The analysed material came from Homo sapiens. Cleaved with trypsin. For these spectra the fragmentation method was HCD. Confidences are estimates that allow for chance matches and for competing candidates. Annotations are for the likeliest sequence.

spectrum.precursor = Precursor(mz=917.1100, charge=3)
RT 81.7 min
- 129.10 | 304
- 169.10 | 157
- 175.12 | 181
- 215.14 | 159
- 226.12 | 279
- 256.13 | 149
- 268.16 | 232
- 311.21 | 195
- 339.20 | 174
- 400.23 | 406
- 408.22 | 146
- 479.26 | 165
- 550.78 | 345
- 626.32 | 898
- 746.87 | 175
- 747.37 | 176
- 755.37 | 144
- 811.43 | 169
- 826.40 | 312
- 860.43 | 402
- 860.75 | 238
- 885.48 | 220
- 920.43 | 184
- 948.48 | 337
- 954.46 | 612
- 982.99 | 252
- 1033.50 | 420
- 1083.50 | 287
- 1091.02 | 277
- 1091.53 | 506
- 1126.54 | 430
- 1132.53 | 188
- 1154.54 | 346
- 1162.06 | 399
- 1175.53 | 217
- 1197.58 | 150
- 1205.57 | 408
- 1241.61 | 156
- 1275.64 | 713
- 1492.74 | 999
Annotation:
175.12	y1 +R
400.23	y3 +PQ
626.32	y5 +PE
755.37	y6 +E
826.40	y7 +A
954.46	y9 +GA
1083.50	y10 +E
1154.54	y11 +A
1492.74	y15
746.87	y15²⁺
982.99	y20²⁺
1033.50	y21²⁺ +T
1091.02	y22²⁺ +D
1126.54	y23²⁺ +A
1162.06	y24²⁺ +A
1205.57	y25²⁺ +S
268.16	b3 +LGP
339.20	b4 +A
408.22	b5-H2O
479.26	b6-H2O
311.21	a4
169.10	PA internal
226.12	PQ internal
256.13	PAS internal
747.37	y15²⁺ isotope
1091.53	y22²⁺ isotope
Suggested sequence: LGPASAADTGSEAKPGALAEGAAEPEPQR at M+1
Estimated probability: 90%
Formula: C115H186N34O44; Theoretical neutral mass: 2747.3362 Da; Intensity explained: 70%; Cleavages seen: 16 of 28; Source protein: Telomeric repeat-binding factor 2-interacting protein 1 (TERF2IP, Q9NYB0)